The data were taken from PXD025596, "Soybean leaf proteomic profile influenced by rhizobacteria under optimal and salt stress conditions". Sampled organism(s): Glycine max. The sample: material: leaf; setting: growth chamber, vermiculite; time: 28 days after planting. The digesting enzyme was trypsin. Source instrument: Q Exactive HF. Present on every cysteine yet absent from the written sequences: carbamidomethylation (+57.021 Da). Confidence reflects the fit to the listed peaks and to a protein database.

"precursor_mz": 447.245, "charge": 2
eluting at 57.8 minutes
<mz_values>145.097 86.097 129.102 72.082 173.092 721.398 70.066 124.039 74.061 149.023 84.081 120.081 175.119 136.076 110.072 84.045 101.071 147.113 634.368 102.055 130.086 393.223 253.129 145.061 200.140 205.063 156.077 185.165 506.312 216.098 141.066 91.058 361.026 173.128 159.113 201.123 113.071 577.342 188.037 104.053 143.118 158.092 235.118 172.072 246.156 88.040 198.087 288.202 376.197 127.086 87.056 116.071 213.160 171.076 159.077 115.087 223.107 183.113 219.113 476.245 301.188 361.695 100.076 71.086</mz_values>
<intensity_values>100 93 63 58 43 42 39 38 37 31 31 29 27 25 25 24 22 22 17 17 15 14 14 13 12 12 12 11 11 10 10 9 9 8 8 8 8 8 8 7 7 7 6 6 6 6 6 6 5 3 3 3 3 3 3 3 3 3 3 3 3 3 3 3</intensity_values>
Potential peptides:
* TASGAIFAR 99%
Share of listed intensity explained: 44% | Cleavages seen: 7 of 8 | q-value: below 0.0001 | Source protein: N-acyl-aliphatic-L-amino acid amidohydrolase (LOC100817383, A0A0R0GUR9) | Taxon: Glycine max | Precursor neutral mass: 892.475 Da
Assignments:
* 175.119 = y1+
* 246.156 = y2+
* 393.223 = y3+
* 506.312 = y4+
* 577.342 = y5+
* 634.368 = y6+
* 721.398 = y7+
* 173.092 = b2+
* 158.092 = y1-NH3+
* 376.197 = y3-NH3+
* 74.061 = a1+
* 145.097 = a2+
* 141.066 = int(AS-H2O)
* 145.061 = int(SG)
* 159.077 = int(AS)
* 198.087 = int(ASG-H2O)
* 216.098 = int(ASG)
* 219.113 = int(FA)
* 86.097 = Imm-L/I
* 120.081 = Imm-F